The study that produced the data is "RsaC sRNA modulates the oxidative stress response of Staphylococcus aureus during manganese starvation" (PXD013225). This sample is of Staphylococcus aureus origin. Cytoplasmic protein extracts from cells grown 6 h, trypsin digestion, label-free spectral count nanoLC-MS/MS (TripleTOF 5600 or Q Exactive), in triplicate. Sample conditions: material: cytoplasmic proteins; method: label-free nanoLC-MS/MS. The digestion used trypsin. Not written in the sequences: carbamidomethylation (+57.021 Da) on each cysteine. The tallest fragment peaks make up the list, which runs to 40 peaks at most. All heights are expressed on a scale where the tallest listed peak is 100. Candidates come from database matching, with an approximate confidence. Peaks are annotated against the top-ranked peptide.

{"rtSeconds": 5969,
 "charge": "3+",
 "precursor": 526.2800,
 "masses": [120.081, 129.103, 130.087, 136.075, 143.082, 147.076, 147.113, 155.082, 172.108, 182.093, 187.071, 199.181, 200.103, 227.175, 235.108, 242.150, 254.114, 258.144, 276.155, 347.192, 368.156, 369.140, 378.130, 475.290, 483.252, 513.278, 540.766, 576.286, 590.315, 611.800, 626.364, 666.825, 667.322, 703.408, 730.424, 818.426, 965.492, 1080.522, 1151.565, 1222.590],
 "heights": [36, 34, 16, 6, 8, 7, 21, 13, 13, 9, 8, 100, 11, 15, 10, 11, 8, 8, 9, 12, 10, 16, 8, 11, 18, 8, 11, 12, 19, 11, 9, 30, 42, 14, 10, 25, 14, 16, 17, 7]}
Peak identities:
y1: 147.113
y2: 276.155
y3: 347.192
y4: 475.290
y5: 590.315
y6: 703.408
y7: 818.426
y8: 965.492
y8²⁺: 483.252
y9: 1080.522
y9²⁺: 540.766
y10: 1151.565
y10²⁺: 576.286
y11: 1222.590
y11²⁺: 611.800
b2: 227.175
y1-H2O: 129.103
y1-NH3: 130.087
y2-H2O: 258.144
y12-H2O²⁺: 666.825
y12-NH3²⁺: 667.322
a2: 199.181
int(AA): 143.082
int(QA-CO): 172.108
int(AD): 187.071
int(QA): 200.103
int(IQ): 242.150
int(DFD): 378.130
immonium F: 120.081
Candidates, best first:
1. LIQAADFDIDKAEK (prob. 0.99)
Formula: C70H113N17O24; Monoisotopic mass: 1575.8144 Da; Precursor error: +2.4 ppm; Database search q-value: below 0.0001; Order taken from the database: none